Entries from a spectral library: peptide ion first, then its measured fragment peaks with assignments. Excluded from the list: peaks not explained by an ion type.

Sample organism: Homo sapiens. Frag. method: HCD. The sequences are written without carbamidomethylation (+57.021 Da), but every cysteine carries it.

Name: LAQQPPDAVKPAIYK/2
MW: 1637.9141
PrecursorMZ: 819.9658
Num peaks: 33
129.103 4 y1-H2O
147.113 5 y1
157.133 5 a2
185.129 10 b2
200.103 5 internal AQ
257.124 25 internal QQ
310.141 3 internal PPD
310.177 12 y2
313.187 31 b3
323.170 3 internal QPP
328.162 8 internal AQQ
381.175 3 internal PPDA
424.219 3 b4-NH3
441.246 19 b4
480.245 7 internal PPDAV
538.299 3 b5
551.320 6 y10 2+
590.843 3 y11-H2O 2+
591.350 22 y5
599.846 63 y11 2+
608.341 17 internal PPDAVK
654.867 7 y12-H2O 2+
655.365 16 y12-NH3 2+
718.898 4 y13-H2O 2+
719.441 8 y6
763.422 3 y14 2+
920.486 3 b9
1004.577 4 y9
1101.632 20 y10
1180.673 4 y11-H2O
1181.657 2 y11-NH3
1198.684 100 y11
1309.718 7 y12-NH3
Certainty: 99%

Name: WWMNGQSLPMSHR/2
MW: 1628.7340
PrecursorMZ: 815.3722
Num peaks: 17
159.092 24 Imm-W
175.119 22 y1
312.179 4 y2
345.170 29 a2
356.140 18 internal MSH
373.165 32 b2
399.209 9 y3
627.302 100 y5
629.299 7 y11 2+
713.819 7 y12-NH3 2+
740.384 23 y6
827.425 30 y7
955.479 16 y8
1012.488 28 y9
1126.542 39 y10
1240.559 13 y11-NH3
1257.589 51 y11
Certainty: 99%

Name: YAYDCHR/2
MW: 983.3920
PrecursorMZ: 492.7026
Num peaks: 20
110.071 10 Imm-H
112.087 1 Imm-R-NH3
136.075 100 Imm-Y
158.092 1 y1-NH3
175.119 15 y1
207.112 38 a2
235.107 10 b2
251.102 1 internal YD-CO
279.097 1 internal YD
295.150 1 y2-NH3
298.097 3 internal CH
312.178 4 y2
375.652 8 y5 2+
411.172 4 y6 2+
472.208 21 y3
570.207 1 y4-NH3
587.235 19 y4
733.266 1 y5-NH3
750.298 30 y5
821.331 16 y6
Certainty: 99%

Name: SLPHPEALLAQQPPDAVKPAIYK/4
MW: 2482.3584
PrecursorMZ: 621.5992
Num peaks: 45
129.103 9 y1-H2O
136.076 4 Imm-Y
147.113 6 y1
173.129 22 a2
185.129 4 internal AL
200.103 15 internal AQ
201.123 5 b2
207.124 5 internal PH-CO
213.087 3 internal PD
235.119 14 internal PH
257.125 7 internal QQ
284.124 4 internal PDA
298.141 4 internal PEA
310.141 4 internal PPD
310.176 17 y2
328.162 4 internal AQQ
381.179 4 internal PPDA
400.233 4 y11 3+
410.277 3 internal KPAI
411.224 4 internal PEAL
435.237 8 b4
479.771 4 b9 2+
532.255 6 internal PHPEA
551.320 20 y10 2+
590.843 4 y11-H2O 2+
591.351 20 y5
599.846 100 y11 2+
608.341 7 internal PPDAVK
645.335 13 internal PHPEAL
654.870 14 y12-H2O 2+
655.365 35 y12-NH3 2+
718.897 4 y13-H2O 2+
719.388 15 y13-NH3 2+
732.368 18 b7
763.422 5 y14 2+
817.456 5 a8
827.442 10 b8-H2O
845.452 52 b8
940.526 4 b9-H2O
958.535 26 b9
1004.577 4 y9
1029.574 11 b10
1101.630 13 y10
1157.627 4 b11
1198.685 21 y11
Certainty: 99%